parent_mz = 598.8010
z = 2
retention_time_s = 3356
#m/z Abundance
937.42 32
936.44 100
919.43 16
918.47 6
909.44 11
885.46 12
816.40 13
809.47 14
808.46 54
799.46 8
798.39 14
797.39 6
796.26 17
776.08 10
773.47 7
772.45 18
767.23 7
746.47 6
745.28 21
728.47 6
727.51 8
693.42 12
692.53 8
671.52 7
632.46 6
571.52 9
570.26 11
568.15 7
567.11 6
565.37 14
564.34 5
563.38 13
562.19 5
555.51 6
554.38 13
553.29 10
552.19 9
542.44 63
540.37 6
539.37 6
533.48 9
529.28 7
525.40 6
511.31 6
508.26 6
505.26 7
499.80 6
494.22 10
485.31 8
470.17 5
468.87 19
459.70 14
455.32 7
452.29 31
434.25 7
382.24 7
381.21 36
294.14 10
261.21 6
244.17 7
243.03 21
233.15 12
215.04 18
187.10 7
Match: [Acetyl]-AFQDQLASFK
Chance of being right: 40%
Observed mass: 1195.587 Da
Explained peaks:
y2: 294.14
y3: 381.21
y4: 452.29
y5: 565.37
y6: 693.42
y7: 808.46
y8: 936.44
y8²⁺: 468.87
y9²⁺: 542.44
b2: 261.21
b6: 745.28
b7: 816.40
y4-H2O: 434.25
y8-H2O: 918.47
y8-NH3: 919.43
y9-H2O²⁺: 533.48
b2-H2O: 243.03
b7-H2O: 798.39
b8-H2O: 885.46
a2: 233.15
y3+i: 382.24
b6+i: 746.47
b7-H2O+i: 799.46
y7+i: 809.47
y8+i: 937.42

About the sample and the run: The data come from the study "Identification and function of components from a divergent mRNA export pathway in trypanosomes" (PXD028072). Species of origin: Trypanosoma cruzi Dm28c. Sample conditions: strain: Dm28c; genotype: wild type. The protein sample was treated with trypsin for digestion. What were the spectra measured on? LTQ Orbitrap XL ETD. Low-resolution MS/MS; allow 0.5 m/z on fragment masses.